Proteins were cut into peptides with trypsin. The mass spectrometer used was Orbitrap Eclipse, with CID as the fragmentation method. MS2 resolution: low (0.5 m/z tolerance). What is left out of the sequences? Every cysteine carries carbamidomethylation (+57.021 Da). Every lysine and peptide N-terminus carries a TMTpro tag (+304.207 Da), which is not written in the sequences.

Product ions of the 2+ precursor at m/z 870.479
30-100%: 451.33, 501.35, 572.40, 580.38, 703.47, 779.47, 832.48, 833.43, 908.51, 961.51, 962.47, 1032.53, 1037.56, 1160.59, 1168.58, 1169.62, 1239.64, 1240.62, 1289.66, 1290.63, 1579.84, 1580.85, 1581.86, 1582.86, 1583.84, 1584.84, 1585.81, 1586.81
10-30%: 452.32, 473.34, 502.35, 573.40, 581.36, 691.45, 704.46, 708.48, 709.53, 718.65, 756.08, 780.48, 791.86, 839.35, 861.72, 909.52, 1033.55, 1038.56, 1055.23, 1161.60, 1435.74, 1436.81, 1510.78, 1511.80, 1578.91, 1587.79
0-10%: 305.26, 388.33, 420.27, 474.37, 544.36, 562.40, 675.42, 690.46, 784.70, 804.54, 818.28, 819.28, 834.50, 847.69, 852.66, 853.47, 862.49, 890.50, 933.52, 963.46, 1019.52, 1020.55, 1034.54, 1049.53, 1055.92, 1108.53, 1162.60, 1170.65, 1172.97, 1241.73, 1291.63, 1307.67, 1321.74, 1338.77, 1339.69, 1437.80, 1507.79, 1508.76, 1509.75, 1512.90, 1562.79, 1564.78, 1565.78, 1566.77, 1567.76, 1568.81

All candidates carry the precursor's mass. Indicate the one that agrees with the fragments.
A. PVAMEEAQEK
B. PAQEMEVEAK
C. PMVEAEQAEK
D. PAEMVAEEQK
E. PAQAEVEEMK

Candidate A: PVAMEEAQEK.

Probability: 99%
Marked peaks:
451.33 → y1
580.38 → y2
708.48 → y3
779.47 → y4
908.51 → y5
1037.56 → y6
1168.58 → y7
1239.64 → y8
1338.77 → y9
501.35 → b2
572.40 → b3
703.47 → b4
832.48 → b5
961.51 → b6
1032.53 → b7
1160.59 → b8
1289.66 → b9
562.40 → y2-H2O
690.46 → y3-H2O
691.45 → y3-NH3
890.50 → y5-H2O
1019.52 → y6-H2O
1321.74 → y9-NH3
473.34 → a2
544.36 → a3
675.42 → a4
804.54 → a5
933.52 → a6
861.72 → prec-H2O^2+
452.32 → y1 isotope
502.35 → b2 isotope
573.40 → b3 isotope
581.36 → y2 isotope
704.46 → b4 isotope
709.53 → y3 isotope
780.48 → y4 isotope
909.52 → y5 isotope
962.47 → b6 isotope
1033.55 → b7 isotope
1038.56 → y6 isotope
1161.60 → b8 isotope
1169.62 → y7 isotope
1240.62 → y8 isotope
1290.63 → b9 isotope